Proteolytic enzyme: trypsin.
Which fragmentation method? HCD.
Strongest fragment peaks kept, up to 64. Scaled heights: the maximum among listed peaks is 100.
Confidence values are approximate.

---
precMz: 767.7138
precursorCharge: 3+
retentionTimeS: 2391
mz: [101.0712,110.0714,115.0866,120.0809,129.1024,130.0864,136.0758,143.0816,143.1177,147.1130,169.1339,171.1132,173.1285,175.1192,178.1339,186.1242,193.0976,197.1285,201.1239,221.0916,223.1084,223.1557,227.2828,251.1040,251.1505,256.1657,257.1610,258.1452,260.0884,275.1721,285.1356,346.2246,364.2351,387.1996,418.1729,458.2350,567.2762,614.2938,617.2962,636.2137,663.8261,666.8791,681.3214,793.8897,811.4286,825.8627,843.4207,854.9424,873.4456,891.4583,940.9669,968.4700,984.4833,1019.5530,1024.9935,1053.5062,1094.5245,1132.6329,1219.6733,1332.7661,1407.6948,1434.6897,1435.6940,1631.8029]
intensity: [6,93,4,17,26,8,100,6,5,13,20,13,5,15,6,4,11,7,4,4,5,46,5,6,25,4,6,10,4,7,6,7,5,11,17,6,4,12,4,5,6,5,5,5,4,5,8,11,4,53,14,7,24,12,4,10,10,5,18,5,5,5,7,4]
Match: IGYSGDSSSDISLKPLNYEQK
P(correct): 99%
Modified residues: none; Theoretical neutral mass: 2300.1172 Da; Explained intensity: 52%; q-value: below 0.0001; Order not fixed by the main ion series: G5-D6, S8-D10, P15-L16, Y18-E19
Peaks accounted for: y1 (147.1130); y2 (275.1721); y4 (567.2762); y5 (681.3214); y7 (891.4583); y8 (1019.5530); y9 (1132.6329); y10 (1219.6733); y11 (1332.7661); y11++ (666.8791); y14++ (811.4286); y15++ (854.9424); y17++ (940.9669); y18++ (984.4833); y20++ (1094.5245); b2 (171.1132); y1-H2O (129.1024); y1-NH3 (130.0864); y2-H2O (257.1610); y2-NH3 (258.1452); y7-H2O (873.4456); a2 (143.1177); int(IS-CO) (173.1285); int(GY-CO) (193.0976); int(IS) (201.1239); int(GY) (221.0916); int(YS-CO) (223.1084); int(YS) (251.1040); int(SGD) (260.0884); int(PLNYE) (617.2962); immonium Q (101.0712); immonium Y (136.0758)